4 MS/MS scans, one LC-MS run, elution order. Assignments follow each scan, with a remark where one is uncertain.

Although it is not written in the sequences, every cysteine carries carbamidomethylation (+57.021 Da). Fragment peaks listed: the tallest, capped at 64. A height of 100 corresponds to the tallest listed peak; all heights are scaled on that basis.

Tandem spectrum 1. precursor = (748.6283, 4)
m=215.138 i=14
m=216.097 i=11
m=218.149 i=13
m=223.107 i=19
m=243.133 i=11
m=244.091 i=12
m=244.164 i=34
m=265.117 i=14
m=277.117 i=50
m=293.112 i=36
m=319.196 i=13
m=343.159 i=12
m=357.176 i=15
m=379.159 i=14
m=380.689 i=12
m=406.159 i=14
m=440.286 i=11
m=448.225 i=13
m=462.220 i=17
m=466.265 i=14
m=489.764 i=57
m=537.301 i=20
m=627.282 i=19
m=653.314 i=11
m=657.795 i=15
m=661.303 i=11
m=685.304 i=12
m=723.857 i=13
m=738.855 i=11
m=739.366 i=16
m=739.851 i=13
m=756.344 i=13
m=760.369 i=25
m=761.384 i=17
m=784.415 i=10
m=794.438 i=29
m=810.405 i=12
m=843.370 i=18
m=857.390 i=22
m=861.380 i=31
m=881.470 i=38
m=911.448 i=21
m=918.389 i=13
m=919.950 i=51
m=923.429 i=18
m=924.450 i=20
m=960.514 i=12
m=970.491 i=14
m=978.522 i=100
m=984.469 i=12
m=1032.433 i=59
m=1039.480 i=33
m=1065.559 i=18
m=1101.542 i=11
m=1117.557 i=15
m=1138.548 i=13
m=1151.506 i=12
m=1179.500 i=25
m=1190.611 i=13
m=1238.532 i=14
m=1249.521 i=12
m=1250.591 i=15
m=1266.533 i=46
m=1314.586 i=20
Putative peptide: ALSDHHVYLEGTLLKPNM[Oxidation]VTAGHSCPK
Match probability: 0.90
Also possible: -
Bond coverage: 8 of 26
Peaks accounted for:
244.164  y2
343.159  y6++
380.689  b7++
462.220  b8++
653.314  b12-H2O++
657.795  y12++
661.303  b6
685.304  y6
756.344  y7
760.369  b7
857.390  y8
923.429  b8
1250.591  y12-CH4SO
1314.586  y12

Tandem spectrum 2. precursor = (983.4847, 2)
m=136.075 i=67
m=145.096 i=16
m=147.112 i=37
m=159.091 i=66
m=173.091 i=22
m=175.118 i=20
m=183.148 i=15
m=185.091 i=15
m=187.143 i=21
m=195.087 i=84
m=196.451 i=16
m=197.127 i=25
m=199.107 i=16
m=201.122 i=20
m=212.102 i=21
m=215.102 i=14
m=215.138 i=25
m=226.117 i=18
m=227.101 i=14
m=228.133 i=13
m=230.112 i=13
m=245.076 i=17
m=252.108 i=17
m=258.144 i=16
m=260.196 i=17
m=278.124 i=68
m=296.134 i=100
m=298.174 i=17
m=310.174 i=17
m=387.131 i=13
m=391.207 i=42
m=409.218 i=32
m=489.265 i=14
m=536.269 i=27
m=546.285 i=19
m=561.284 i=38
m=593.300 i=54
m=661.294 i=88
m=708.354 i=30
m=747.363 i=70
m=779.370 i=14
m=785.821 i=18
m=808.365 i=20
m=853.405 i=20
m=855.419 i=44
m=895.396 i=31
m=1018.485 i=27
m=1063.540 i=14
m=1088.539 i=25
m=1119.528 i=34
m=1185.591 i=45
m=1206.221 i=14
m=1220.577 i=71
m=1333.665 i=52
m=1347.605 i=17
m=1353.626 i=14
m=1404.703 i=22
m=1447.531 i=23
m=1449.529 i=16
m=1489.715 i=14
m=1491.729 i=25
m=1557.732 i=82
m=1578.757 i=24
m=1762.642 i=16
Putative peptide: GHTLPLGFTFSFPCEQK
Match probability: 0.99
Also possible: -
Bond coverage: 8 of 16
Peaks accounted for:
147.112  y1
195.087  b2
258.144  y2-NH3
278.124  b3-H2O
296.134  b3
387.131  int PCE
391.207  b4-H2O
409.218  b4
661.294  y5
779.370  y13++
808.365  y6
895.396  y7
1347.605  y11
1557.732  y13
Likely also present: TAGCSSALTTYFFGEDLK, charge 2, m/z 984.46; its peaks: b2 173.091, b3 230.112, y2 260.196, y5 561.284, y6 708.354, y7 855.419, y8 1018.485, y9 1119.528, y10 1220.577, y11 1333.665, y12 1404.703, y13 1491.729, y14 1578.757

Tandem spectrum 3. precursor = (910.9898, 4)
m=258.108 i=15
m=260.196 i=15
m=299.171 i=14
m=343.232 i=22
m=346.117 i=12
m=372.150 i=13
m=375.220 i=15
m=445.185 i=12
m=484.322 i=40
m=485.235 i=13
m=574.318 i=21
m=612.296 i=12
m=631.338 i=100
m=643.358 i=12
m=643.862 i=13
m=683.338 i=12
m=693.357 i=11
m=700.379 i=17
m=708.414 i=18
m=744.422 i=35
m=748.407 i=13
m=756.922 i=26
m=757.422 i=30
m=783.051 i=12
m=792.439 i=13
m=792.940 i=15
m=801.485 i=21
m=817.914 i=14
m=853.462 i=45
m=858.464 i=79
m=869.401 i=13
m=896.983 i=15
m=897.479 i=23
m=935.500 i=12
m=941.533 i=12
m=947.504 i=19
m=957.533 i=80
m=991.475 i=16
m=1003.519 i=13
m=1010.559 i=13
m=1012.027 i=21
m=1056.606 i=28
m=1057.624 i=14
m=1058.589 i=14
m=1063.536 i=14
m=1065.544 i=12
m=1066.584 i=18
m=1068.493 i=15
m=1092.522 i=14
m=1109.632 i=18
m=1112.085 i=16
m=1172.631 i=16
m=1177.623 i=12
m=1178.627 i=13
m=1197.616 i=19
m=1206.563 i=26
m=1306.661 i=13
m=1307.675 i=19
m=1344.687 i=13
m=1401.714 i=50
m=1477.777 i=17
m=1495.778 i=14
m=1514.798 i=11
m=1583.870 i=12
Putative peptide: KLTPFTIQENLNLALNSASAIGCQVVNIGAQDLK
Match probability: 0.99
Also possible: -
Bond coverage: 19 of 33
Peaks accounted for:
258.108  int QE
260.196  y2
299.171  int NLA
343.232  b3
346.117  int GCQ
372.150  int QEN
375.220  y3
445.185  int GCQV
485.235  int IQEN
574.318  y5
631.338  y6
643.358  b11++
643.862  b11++ isotope
700.379  b12++
744.422  y7
748.407  b13-NH3++
756.922  b13++
757.422  b13++ isotope
792.439  b14++
792.940  b14++ isotope
801.485  b7
858.464  y8
957.533  y9
1056.606  y10
1058.589  b9
1172.631  b10
1344.687  y12
1401.714  y13
1514.798  y14
1583.870  b14

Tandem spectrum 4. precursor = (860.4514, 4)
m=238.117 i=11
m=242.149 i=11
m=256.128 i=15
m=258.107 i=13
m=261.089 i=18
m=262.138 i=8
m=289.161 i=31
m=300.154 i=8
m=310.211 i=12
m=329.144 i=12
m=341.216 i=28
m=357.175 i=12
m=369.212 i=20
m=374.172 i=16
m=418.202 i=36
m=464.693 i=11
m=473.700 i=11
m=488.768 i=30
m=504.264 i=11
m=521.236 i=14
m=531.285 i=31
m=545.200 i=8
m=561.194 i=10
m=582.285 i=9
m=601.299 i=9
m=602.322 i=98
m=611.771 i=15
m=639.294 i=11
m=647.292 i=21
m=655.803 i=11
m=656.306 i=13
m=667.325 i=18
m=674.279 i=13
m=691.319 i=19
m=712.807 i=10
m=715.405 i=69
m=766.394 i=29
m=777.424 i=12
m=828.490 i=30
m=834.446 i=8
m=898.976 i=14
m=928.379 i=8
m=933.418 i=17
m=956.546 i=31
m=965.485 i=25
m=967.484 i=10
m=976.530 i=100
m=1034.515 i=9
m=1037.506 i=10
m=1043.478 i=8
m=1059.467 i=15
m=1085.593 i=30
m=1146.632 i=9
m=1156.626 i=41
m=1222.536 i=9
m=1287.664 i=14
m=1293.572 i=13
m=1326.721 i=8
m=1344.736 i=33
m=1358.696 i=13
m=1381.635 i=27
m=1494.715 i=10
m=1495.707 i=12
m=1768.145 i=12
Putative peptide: GIVKHLEGMSEEAIMELNLPTGIPIVYELDK
Match probability: 0.60
Also possible: -
Peaks accounted for:
238.117  int PTG-H2O
256.128  int PTG
262.138  y2
300.154  int LEG
310.211  int PIV
341.216  int LNL
357.175  int ELN
369.212  int LPTG
374.172  int IME
488.768  y8++
504.264  y4
667.325  y5
766.394  y6
777.424  y14-H2O++
898.976  y16-NH3++
976.530  y8
1146.632  y10
1326.721  y12-H2O
1344.736  y12

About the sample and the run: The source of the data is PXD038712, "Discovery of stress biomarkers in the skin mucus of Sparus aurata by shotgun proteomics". The sample is from Sparus aurata. Peptides were produced with trypsin as the protease. Acquisition instrument: Q Exactive.